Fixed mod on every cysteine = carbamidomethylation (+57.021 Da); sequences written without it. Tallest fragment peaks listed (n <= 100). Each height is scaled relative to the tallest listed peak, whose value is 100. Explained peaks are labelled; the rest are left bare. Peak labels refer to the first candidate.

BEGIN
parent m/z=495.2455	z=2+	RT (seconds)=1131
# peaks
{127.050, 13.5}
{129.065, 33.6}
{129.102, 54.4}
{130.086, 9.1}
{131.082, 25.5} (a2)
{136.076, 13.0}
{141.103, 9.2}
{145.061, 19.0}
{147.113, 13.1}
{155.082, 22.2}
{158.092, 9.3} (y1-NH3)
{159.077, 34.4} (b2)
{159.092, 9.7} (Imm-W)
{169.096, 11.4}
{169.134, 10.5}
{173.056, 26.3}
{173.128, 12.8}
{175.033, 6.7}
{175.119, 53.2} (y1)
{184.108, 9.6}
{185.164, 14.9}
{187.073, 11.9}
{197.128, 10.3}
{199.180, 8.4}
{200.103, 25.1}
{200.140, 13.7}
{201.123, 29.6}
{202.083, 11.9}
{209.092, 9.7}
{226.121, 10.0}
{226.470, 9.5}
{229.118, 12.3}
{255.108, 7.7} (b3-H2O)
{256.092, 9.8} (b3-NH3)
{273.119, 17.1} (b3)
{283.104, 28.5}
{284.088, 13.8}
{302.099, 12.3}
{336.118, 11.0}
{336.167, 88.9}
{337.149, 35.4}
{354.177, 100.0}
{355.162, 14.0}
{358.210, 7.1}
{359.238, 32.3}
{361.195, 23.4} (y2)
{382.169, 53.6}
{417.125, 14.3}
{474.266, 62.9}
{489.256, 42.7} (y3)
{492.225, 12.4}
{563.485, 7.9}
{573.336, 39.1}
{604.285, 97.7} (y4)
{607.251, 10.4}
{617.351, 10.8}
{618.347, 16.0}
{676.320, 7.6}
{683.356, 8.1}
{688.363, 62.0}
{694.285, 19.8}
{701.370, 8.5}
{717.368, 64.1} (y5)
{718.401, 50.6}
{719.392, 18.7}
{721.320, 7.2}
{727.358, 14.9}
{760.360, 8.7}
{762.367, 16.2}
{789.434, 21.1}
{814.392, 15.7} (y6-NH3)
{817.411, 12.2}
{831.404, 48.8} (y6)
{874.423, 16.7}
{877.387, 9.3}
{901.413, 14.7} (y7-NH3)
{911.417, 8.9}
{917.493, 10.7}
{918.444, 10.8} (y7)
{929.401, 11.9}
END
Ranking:
- ASNLDQWR - 0.99
PTMs: none | Calculated monoisotopic mass: 988.4726 Da | Matched intensity: 27% | Backbone bonds with an ion: 7 of 7 | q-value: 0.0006 | Neutral mass: 988.476 Da | Order not shown by the fragments: none

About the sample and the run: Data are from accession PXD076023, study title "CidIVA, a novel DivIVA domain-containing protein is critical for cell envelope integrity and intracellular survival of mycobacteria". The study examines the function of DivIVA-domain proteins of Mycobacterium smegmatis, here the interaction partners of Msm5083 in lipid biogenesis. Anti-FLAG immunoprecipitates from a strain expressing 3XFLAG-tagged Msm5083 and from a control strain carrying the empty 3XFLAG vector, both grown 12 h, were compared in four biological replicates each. Sample conditions: organism: Mycobacterium smegmatis; material: cell lysate immunoprecipitate; treatment: anti-FLAG pull-down; time: 12 h growth. Digested with trypsin. Fragmentation by HCD; spectra measured on orbitrap.